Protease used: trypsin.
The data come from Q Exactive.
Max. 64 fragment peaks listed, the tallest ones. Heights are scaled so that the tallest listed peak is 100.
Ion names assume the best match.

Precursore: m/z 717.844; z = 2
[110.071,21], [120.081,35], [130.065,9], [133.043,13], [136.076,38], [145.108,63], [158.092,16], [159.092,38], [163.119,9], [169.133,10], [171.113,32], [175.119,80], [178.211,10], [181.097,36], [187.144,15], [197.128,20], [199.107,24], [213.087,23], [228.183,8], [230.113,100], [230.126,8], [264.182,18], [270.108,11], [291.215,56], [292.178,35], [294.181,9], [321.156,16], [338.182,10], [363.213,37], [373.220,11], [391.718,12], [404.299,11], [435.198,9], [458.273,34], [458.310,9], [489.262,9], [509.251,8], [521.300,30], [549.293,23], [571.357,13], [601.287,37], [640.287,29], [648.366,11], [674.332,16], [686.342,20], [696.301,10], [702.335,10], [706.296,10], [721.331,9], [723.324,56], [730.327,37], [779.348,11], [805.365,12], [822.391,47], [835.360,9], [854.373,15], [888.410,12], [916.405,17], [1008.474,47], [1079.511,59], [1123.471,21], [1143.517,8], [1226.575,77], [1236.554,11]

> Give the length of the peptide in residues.
Residue count: 10.

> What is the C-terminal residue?
Residue: arginine (R).

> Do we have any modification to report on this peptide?
Yes (an iTRAQ 4-plex tag on the N-terminus and oxidation on M5).

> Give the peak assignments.
* 175.12 = y1
* 338.18 = y2
* 640.29 = y5
* 1143.52 = y9
* 292.18 = b1
* 363.21 = b2
* 549.29 = b3
* 648.37 = b4
* 158.09 = y1-NH3
* 321.16 = y2-NH3
* 435.20 = y3-NH3
* 723.32 = y6-CH4SO
* 822.39 = y7-CH4SO
* 1008.47 = y8-CH4SO
* 1079.51 = y9-CH4SO
* 264.18 = a1
* 521.30 = a3
* 120.08 = Imm-F
* 136.08 = Imm-Y
* 159.09 = Imm-W
* 145.11 = cleaved tag

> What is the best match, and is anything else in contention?
[iTRAQ4plex]-FAWVM[Oxidation]GMNYR
Estimated confidence: 0.98
Other possibilities: none in contention